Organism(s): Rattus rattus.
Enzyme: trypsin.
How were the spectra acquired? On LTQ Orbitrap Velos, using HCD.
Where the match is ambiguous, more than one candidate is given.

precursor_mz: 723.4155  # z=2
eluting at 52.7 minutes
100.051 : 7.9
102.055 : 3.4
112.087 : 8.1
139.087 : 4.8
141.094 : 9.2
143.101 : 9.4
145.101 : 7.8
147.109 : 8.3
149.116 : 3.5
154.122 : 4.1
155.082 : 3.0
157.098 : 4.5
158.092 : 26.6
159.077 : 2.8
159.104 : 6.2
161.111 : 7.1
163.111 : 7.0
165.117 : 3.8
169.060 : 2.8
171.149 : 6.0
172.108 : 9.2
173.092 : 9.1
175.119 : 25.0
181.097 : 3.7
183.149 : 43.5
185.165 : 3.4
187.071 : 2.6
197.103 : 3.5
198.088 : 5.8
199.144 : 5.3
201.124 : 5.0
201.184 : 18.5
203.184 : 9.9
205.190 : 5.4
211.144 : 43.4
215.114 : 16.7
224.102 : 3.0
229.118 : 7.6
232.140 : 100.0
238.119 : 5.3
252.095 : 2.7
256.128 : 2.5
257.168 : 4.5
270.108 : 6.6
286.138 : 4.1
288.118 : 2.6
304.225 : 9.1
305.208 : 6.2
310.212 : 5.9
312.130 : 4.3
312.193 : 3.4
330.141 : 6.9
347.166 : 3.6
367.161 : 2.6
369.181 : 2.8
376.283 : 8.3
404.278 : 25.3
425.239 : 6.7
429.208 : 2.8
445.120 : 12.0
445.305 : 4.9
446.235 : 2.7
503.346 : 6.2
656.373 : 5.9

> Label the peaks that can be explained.
y(1) +R 175.119
y(2) +G 232.140
y(3) +D 347.166
y(4) +V 446.235
y(6) +PL 656.373
b(1) +(itraq8)-V 404.278
b(2) +V 503.346
y(1)-NH3 158.092
y(2)-NH3 215.114
y(3)-NH3 330.141
y(4)-NH3 429.208
a(1) 376.283
GTP-H2O internal 238.119
GTP internal 256.128
EGT-H2O internal 270.108
VEG internal 286.138
EGT internal 288.118
PLV internal 310.212
TPL internal 312.193
PLVD internal 425.239
E immonium 102.055
R-NH3 immonium 112.087
whole tag 305.208

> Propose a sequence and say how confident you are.
  (itraq8)-VVEGTPLVDGR (0.99)